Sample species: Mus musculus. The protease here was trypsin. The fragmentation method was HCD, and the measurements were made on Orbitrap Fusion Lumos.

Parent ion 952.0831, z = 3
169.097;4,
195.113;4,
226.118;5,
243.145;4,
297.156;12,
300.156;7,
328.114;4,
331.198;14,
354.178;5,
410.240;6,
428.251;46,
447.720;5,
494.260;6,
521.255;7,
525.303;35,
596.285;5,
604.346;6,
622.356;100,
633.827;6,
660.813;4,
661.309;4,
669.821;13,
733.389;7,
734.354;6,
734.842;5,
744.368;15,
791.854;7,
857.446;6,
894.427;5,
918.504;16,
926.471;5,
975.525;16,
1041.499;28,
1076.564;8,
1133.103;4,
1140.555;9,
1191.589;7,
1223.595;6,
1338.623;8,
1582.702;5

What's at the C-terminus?
K, lysine.

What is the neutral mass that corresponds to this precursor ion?
2853.227 Da. Working: subtract the proton mass 1.00728 from the m/z, then multiply by 3.

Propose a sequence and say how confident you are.
1. FPVREDLS[Phospho]DVT[Phospho]DEDTGPAQPPPPSK, probable

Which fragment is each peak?
622.356 y6, 428.251 y4, 525.303 y5, 1041.499 b9-H3PO4, 918.504 y9, 975.525 y10, 744.368 b6, 331.198 y3, 297.156 int(PAQ), 1076.564 y11, 733.389 y7-NH3, 521.255 b9-H3PO4^2+, 857.446 b7, 604.346 y6-H2O, 410.240 y4-H2O, 926.471 b8-H3PO4, 226.118 int(QP), 354.178 int(GPAQ), 195.113 int(PP), 169.097 int(PA)